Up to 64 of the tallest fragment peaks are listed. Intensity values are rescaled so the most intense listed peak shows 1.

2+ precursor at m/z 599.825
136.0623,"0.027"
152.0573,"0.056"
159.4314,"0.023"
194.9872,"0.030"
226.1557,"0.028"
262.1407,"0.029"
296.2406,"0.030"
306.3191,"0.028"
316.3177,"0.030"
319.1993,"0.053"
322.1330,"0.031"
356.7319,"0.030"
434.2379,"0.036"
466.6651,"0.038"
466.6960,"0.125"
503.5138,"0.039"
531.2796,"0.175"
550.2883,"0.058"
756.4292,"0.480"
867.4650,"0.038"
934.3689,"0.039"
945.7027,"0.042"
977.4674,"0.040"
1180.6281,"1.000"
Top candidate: QSVQPKPDATK
Confidence: 0.90
PTMs: none; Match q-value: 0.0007; Residues whose order the peaks leave open: Q1-Q4, P5-K6, P7-D8, A9-K11
What each peak is:
136.0623,"0.027" <?>
152.0573,"0.056" <?>
159.4314,"0.023" <?>
194.9872,"0.030" <?>
226.1557,"0.028" <?>
262.1407,"0.029" <?>
296.2406,"0.030" <?>
306.3191,"0.028" <?>
316.3177,"0.030" <?>
319.1993,"0.053" <y3>
322.1330,"0.031" <?>
356.7319,"0.030" <?>
434.2379,"0.036" <y8-17(2+)>
466.6651,"0.038" <?>
466.6960,"0.125" <?>
503.5138,"0.039" <?>
531.2796,"0.175" <y5>
550.2883,"0.058" <?>
756.4292,"0.480" <y7>
867.4650,"0.038" <y8-17>
934.3689,"0.039" <?>
945.7027,"0.042" <?>
977.4674,"0.040" <?>
1180.6281,"1.000" <?>

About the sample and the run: Sampled organism(s): Arabidopsis thaliana. Sample conditions: strain: Col-0; extract: anti-YFP co-immunoprecipitate. Proteins were cut into peptides with trypsin. Instrument of acquisition: Q Exactive. Note that fragments of known charge are reported as if singly charged.